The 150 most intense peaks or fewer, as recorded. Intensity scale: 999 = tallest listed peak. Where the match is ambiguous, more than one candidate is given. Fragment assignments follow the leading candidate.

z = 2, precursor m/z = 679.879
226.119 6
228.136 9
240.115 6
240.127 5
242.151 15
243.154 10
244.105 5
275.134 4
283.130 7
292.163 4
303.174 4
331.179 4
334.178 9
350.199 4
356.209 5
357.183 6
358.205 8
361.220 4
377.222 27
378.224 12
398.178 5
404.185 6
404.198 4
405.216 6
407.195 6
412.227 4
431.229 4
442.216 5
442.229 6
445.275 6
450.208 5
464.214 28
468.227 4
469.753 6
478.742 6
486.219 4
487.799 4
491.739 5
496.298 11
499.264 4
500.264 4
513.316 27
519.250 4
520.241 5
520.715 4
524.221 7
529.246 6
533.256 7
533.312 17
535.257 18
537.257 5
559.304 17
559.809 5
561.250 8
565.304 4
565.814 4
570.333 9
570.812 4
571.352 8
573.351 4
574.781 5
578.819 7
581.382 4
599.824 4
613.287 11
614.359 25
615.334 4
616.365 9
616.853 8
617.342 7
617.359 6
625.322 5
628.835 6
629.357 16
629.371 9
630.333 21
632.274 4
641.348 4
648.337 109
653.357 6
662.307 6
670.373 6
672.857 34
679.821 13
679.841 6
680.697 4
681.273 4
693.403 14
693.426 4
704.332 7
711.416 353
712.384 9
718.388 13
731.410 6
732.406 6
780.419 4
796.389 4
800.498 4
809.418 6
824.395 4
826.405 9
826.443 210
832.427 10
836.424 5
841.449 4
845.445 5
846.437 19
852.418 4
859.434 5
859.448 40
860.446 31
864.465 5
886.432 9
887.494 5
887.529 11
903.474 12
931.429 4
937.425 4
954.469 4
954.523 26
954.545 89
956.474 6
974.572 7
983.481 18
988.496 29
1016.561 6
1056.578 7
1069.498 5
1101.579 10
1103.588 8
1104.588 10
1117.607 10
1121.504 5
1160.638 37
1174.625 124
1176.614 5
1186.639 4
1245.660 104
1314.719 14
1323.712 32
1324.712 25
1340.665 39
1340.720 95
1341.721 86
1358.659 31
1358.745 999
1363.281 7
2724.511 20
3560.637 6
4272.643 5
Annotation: 303.174 is y2, 513.316 is y4, 614.359 is y5, 711.416 is y6, 356.209 is y6^2+, 826.443 is y7, 954.545 is y8, 1117.607 is y9, 559.304 is y9^2+, 1174.625 is y10, 1245.660 is y11, 242.151 is b3, 405.216 is b4, 533.312 is b5, 648.337 is b6, 846.437 is b8, 1056.578 is b10, 693.403 is y6-H2O, 809.418 is y7-NH3, 377.222 is a4, 1358.745 is precursor, 407.195 is internal-YKD, 442.229 is internal-KDPT, 464.214 is internal-GYKD, 378.224 is a4 M+1, 559.809 is y9^2+ M+1
First choice: LAGYKDPTPIQR
Certainty: 99%
Modifications: none
Elemental formula: C61H99N17O18
Share of listed intensity explained: 64%
Backbone bonds with an ion: 9 of 11
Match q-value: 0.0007
Protein match: Probable ATP-dependent RNA helicase DDX23 (XAT740_LOCUS5629, A0A813W129)
Precursor neutral mass: 1357.743 Da
Order not shown by the fragments: P9-I10, Q11-R12

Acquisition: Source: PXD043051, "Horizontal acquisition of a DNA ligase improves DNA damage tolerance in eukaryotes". The sample was sourced from Adineta vaga. Sample details: material: whole animal soluble protein extract. The protease here was trypsin. Instrument for these spectra: timsTOF Pro.